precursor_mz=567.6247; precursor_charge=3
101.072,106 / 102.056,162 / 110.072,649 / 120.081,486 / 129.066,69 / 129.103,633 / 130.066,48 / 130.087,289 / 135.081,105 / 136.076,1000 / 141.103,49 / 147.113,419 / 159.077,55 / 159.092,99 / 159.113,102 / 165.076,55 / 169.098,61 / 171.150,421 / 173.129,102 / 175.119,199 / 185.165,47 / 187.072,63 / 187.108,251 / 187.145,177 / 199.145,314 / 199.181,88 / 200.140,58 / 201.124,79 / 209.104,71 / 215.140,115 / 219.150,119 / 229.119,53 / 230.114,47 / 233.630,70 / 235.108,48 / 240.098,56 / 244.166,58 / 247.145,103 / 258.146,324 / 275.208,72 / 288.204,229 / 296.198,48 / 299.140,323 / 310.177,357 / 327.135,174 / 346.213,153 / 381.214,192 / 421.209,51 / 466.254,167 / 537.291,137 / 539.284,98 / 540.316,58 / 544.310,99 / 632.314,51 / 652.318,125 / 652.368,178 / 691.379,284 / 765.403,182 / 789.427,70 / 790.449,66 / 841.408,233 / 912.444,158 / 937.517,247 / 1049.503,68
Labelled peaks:
m/z 101.072: imm. Q
m/z 102.056: imm. E
m/z 110.072: imm. H
m/z 129.103: y1-H2O
m/z 130.087: y1-NH3
m/z 136.076: imm. Y
m/z 147.113: y1
m/z 310.177: y2
m/z 421.209: b7++
m/z 539.284: y4
m/z 540.316: b4
m/z 652.368: y5
m/z 789.427: y6
m/z 841.408: b7
m/z 912.444: b8
m/z 1049.503: b9
First choice: (fo)-RLLEGEDAHLTQYK
Chance of being right: 0.80
Alternative assignments: another sequence or form (0.20)

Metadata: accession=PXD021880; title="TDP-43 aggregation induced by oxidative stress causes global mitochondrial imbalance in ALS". Source organism: Mus musculus. Digestion was done with trypsin. The experiment used Q Exactive HF as its mass spectrometer. These are deconvoluted peaks, so an ion of higher charge, the precursor included, can appear at its 1+ m/z.